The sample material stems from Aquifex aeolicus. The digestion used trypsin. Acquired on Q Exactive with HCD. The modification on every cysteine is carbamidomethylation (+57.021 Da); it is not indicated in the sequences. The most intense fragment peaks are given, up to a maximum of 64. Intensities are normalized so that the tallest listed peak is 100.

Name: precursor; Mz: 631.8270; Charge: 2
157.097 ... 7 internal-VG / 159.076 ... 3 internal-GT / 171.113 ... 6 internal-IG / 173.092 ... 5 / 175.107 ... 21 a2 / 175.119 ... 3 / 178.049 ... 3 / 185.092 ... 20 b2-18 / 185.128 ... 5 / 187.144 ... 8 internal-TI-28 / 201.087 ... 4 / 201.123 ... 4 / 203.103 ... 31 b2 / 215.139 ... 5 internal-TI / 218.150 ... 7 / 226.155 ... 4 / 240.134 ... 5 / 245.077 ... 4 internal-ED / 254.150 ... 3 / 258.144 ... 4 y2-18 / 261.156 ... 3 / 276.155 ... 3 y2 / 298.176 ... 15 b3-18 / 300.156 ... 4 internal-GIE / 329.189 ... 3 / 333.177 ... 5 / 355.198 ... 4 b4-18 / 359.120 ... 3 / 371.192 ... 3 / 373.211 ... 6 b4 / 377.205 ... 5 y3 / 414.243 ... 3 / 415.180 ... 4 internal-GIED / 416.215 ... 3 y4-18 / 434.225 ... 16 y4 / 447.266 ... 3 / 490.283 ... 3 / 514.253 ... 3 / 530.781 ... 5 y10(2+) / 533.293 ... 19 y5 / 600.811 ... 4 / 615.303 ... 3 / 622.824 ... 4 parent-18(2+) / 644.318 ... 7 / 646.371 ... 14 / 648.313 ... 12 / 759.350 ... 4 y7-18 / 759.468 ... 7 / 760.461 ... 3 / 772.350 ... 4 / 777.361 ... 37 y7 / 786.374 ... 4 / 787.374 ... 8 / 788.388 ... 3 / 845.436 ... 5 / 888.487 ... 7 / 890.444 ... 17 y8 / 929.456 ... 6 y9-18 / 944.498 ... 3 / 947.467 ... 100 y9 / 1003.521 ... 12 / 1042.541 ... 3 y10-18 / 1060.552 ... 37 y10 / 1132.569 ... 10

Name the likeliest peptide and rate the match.
TTIGIEDVGTEK - 0.99

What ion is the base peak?
m/z 947.467 is labelled y9, which refers to the last 9 residues (GIEDVGTEK), charge 1+.

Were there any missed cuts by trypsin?
No, none.

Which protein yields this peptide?
Polyribonucleotide nucleotidyltransferase (pnp, O66593), residues 688 to 699.